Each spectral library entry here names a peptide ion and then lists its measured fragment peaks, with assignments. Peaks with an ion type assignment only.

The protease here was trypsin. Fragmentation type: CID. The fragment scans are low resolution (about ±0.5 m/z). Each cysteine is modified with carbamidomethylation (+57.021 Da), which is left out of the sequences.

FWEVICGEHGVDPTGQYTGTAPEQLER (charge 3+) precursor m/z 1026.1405
771.4/100% <y6>
772.3/43% <y6 isotope>
824.6/72% <y15^2+>
842.5/50% <y7>
843.5/12% <y7 isotope>
882.0/40% <y16^2+>
931.7/12% <y17^2+>
943.5/20% <y8>
944.4/14% <y8 isotope>
959.9/14% <y18^2+>
988.8/68% <b17^2+>
1000.5/44% <y9>
1001.5/16% <y9 isotope>
1039.2/20% <b18^2+>
1101.5/54% <y10>
1102.6/14% <y10 isotope>
1118.2/34% <b20^2+>
1121.8/16% <y21^2+>
1144.7/90% <b21-H2O^2+>
1153.7/73% <b21^2+>
1201.7/30% <y22^2+>
1258.3/25% <y23^2+>
1264.5/17% <y11>
1307.9/22% <y24^2+>
1314.6/44% <b11>
1372.1/22% <y25^2+>
1429.6/46% <b12>
1430.6/24% <b12 isotope>
1451.9/12% <b26^2+>
How sure: 99%

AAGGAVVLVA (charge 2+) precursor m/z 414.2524
143.0/2% <b2>
189.1/6% <y2>
302.2/9% <y3>
328.1/5% <b5>
369.8/100% <y9-H2O^2+ or b9^2+>
401.2/19% <y4>
402.2/7% <y4 isotope>
405.0/20% <prec-H2O^2+>
427.2/21% <b6>
428.1/3% <b6 isotope>
500.4/3% <y5>
526.3/18% <b7>
527.3/4% <b7 isotope>
639.4/18% <b8>
640.3/5% <b8 isotope>
738.4/27% <b9>
739.4/12% <b9 isotope>
How sure: 99%